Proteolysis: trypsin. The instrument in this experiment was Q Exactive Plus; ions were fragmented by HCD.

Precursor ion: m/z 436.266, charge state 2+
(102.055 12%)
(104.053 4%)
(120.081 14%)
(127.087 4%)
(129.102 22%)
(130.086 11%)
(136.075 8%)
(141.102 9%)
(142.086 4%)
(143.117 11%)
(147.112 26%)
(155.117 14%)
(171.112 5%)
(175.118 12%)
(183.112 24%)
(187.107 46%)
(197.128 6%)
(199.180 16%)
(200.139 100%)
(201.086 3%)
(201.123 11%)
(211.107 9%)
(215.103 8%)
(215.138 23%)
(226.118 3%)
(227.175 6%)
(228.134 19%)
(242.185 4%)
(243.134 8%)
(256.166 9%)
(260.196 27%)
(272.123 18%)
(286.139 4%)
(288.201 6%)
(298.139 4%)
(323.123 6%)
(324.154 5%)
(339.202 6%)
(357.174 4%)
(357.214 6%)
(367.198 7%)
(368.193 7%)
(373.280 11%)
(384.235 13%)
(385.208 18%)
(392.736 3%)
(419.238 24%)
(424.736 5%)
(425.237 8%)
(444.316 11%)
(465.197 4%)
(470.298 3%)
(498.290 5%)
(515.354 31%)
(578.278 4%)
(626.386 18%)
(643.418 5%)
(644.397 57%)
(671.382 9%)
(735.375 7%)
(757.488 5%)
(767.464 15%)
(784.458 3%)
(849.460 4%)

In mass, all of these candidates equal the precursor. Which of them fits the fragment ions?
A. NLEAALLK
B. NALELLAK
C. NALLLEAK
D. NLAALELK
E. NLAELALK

Choice A, NLEAALLK. How many b and y ions match? 8 for A, 3 for B, 2 for C, 5 for D and 6 for E.

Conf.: 99%
Ion assignments: 102.055 is imm(E), 129.102 is y1-18, 130.086 is y1-17, 147.112 is y1, 199.180 is int(LL-28), 200.139 is a2, 201.086 is int(EA), 211.107 is b2-17, 215.138 is int(LE-28), 227.175 is int(LL), 228.134 is b2, 242.185 is y2-18, 243.134 is int(LE), 256.166 is int(AAL), 260.196 is y2, 272.123 is int(EAA), 357.174 is b3, 373.280 is y3, 385.208 is int(LEAA), 444.316 is y4, 515.354 is y5, 626.386 is y6-18, 644.397 is y6